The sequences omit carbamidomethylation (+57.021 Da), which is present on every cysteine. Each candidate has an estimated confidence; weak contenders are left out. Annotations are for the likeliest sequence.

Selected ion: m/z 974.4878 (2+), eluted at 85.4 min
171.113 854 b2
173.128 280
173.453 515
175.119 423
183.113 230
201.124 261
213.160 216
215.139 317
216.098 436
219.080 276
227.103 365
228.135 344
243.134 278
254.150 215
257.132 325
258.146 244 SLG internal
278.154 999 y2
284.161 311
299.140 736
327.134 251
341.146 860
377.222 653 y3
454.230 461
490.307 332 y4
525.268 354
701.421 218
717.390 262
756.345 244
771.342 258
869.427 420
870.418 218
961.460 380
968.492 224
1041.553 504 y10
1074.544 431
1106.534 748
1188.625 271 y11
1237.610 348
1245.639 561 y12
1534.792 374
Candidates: {"VAMSNSLGFGGHNSVIVMK": "strong, 90%"}
Chemical formula: C84H138N24O25S2 | Theoretical neutral mass: 1946.9706 Da | Error: -4.9 ppm | Explained intensity: 28% | Measured neutral mass: 1946.961 Da

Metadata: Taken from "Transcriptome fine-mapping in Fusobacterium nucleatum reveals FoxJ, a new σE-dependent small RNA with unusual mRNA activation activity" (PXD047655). Material from Fusobacterium nucleatum subsp. nucleatum ATCC 23726 was analysed. The sample: strain: ATCC 23726; material: cells; genome: NZ_CP028109.1. Protease for the digest: trypsin. Fragment spectra were generated by HCD and measured on Orbitrap Fusion.